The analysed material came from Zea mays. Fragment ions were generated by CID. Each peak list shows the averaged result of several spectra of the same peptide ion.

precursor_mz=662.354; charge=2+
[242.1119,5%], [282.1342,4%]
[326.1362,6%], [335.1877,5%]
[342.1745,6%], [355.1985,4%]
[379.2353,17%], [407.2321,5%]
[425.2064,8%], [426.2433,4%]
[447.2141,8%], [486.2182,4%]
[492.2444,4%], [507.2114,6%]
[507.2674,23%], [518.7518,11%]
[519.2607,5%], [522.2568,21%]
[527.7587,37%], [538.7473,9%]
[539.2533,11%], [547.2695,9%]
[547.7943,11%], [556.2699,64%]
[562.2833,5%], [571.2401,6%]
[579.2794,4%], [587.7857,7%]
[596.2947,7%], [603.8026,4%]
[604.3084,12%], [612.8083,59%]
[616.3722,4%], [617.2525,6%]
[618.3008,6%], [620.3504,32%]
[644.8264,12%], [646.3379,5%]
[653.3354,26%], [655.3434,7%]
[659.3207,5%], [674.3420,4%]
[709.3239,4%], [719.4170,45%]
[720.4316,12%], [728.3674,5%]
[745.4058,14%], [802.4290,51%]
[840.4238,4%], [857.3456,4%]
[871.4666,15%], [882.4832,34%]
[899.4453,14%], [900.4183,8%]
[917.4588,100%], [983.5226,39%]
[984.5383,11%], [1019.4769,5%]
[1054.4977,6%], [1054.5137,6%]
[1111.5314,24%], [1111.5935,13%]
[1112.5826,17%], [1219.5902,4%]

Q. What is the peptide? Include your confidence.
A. VLGHN[+0.9840]GEINTLR [secure]

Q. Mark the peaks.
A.
- a4, 379.2353
- b4, 407.2321
- b10²⁺, 518.7518
- b10²⁺ iso1, 519.2607
- b5, 522.2568
- y9²⁺, 527.7587
- y10-H2O²⁺, 547.2695
- y10²⁺, 556.2699
- b6, 579.2794
- y11-H2O²⁺, 603.8026
- y11-NH3²⁺, 604.3084
- y11²⁺, 612.8083
- y5, 616.3722
- precursor-H2O²⁺, 653.3354
- y6-NH3, 728.3674
- y6, 745.4058
- y7, 802.4290
- y8-H2O, 899.4453
- y8-NH3, 900.4183
- y8, 917.4588
- b10-NH3, 1019.4769
- y9, 1054.5137
- y10, 1111.5314

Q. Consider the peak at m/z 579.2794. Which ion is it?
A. The peak at m/z 579.2794 is assigned to b6, which represents the first 6 residues (VLGHNG), charge 1+.

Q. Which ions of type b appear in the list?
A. b4, b5, b6 and b10.